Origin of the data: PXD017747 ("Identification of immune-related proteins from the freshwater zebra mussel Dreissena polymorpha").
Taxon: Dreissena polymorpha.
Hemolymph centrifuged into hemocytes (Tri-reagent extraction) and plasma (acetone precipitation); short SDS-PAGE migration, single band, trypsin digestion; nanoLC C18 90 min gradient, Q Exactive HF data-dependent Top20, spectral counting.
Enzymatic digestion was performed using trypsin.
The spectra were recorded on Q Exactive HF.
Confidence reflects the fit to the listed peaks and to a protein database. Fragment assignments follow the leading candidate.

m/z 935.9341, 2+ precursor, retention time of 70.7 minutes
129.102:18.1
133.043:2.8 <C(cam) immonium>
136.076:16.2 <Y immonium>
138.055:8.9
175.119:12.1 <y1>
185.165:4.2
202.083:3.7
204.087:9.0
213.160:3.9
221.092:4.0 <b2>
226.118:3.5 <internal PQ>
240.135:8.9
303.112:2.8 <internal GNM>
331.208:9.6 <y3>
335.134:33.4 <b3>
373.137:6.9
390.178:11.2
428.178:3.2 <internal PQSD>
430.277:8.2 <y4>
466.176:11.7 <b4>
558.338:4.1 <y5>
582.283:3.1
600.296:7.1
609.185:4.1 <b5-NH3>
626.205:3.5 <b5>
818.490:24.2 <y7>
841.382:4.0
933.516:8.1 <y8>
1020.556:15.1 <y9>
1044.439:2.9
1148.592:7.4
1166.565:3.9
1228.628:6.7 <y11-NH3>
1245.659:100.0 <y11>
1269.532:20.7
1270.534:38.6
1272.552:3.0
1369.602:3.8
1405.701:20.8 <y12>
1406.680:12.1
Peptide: YGNMC(cam)PQSDFLQVGVR [secure]
Modified residues: carbamidomethylation on C5 | Elemental formula: C80H123N23O25S2 | Explained intensity: 62% | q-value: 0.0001 | Neutral mass: 1869.854 Da | Stretches of unproven order: Y1-G2, P6-Q7, F10-L11, G14-V15